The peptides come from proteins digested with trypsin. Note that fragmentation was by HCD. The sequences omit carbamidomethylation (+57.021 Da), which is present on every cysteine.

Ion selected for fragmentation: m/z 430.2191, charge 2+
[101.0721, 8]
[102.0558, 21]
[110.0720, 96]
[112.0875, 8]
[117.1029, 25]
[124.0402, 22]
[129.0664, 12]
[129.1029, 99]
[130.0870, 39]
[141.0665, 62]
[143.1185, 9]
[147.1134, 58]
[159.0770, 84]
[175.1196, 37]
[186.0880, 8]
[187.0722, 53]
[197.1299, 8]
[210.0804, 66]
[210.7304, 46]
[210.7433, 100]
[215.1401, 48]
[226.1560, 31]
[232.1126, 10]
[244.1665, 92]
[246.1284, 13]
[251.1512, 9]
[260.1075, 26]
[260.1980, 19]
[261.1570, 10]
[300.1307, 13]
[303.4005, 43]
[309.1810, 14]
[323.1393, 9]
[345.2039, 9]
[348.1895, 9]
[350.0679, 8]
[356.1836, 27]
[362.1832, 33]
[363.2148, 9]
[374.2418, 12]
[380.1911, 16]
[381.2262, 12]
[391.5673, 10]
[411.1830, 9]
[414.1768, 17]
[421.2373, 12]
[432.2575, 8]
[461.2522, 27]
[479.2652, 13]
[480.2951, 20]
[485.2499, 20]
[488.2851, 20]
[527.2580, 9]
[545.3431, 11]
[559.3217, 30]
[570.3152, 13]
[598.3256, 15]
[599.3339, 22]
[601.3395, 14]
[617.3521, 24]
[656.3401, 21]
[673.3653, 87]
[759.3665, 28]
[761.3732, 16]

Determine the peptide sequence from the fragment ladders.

The precursor at m/z 430.2191, charge 2+, has a neutral mass of 858.424 Da.

The y ions, taken from the C-terminus, build up from water plus a proton (19.018):
y1 147.1134: +128.0956 = K
y2 260.1980: +113.0846 = L/I
y3 374.2418: +114.0438 = N
y4 488.2851: +114.0433 = N
y5 559.3217: +71.0366 = A
y6 673.3653: +114.0436 = N
Final y -> MH+: 186.07 = a gap (could be W, or A + D, or E + G, in either order)

So far the sequence reads <186.07>NANNLK, with masses in place of the unread parts. Each L may be isoleucine.

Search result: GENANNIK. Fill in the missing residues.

GE weighs 186.064, for the gap of 186.07.
Peptide mass: 858.420 Da (calculated).

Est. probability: 0.99
Identified fragments:
imm(E): 102.0558
y1-H2O: 129.1029
y1-NH3: 130.0870
y1: 147.1134
a2: 159.0770
b2: 187.0722
y2: 260.1980
NAN internal: 300.1307
y3: 374.2418
NANN internal: 414.1768
y4: 488.2851
y5: 559.3217
y6-NH3: 656.3401
y6: 673.3653
Likely co-fragmented peptide: EIHVHPK/2 at m/z 430.24, with y2 244.1665, y3 381.2262, b4 479.2652, y4 480.2951, y5 617.3521